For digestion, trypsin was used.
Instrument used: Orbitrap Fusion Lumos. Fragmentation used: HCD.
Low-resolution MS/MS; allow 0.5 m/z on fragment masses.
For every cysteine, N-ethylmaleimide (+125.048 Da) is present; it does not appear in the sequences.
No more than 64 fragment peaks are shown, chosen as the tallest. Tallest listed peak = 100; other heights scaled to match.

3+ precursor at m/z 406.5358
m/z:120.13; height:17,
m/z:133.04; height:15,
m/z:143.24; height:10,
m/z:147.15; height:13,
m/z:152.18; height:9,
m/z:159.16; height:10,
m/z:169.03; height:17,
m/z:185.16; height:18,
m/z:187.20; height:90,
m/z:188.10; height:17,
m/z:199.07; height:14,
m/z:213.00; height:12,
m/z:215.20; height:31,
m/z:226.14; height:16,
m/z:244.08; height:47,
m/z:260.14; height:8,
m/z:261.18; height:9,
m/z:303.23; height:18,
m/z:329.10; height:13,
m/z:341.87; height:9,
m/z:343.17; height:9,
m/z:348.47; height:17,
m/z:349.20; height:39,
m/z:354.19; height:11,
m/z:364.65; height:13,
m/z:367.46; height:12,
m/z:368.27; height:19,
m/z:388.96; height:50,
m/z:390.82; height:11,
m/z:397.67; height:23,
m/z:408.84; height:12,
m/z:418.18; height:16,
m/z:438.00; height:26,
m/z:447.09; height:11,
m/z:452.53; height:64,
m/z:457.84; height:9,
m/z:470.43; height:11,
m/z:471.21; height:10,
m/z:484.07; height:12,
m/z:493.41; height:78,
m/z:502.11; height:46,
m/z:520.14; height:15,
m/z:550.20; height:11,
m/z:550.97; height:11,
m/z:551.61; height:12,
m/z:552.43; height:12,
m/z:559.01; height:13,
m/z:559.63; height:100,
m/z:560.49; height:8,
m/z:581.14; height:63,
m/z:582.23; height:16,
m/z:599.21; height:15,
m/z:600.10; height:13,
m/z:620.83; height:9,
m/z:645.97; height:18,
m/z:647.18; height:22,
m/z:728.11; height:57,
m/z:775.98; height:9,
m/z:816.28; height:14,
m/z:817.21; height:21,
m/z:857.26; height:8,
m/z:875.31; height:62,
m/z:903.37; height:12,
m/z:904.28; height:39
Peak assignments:
y1 +K	147.15
y2 +R	303.23
y2(2+)	152.18
y3 +D	418.18
y4 +Y	581.14
y5 +F	728.11
y5(2+)	364.65
y6 +F	875.31
y6(2+)	438.00
y7(2+) +Q	502.11
y8(2+) +D	559.63
b2 +VD	215.20
b3 +Q	343.17
immonium F	120.13
y4 M+1	582.23
Proposed peptide: VDQFFYDRK (prob. 99%)
PTMs: none | Monoisotopic mass: 1216.5877 Da | Precursor mass error: -1.7 ppm | Bond coverage: 8 of 8 | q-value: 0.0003 | Residues the ladder does not order: none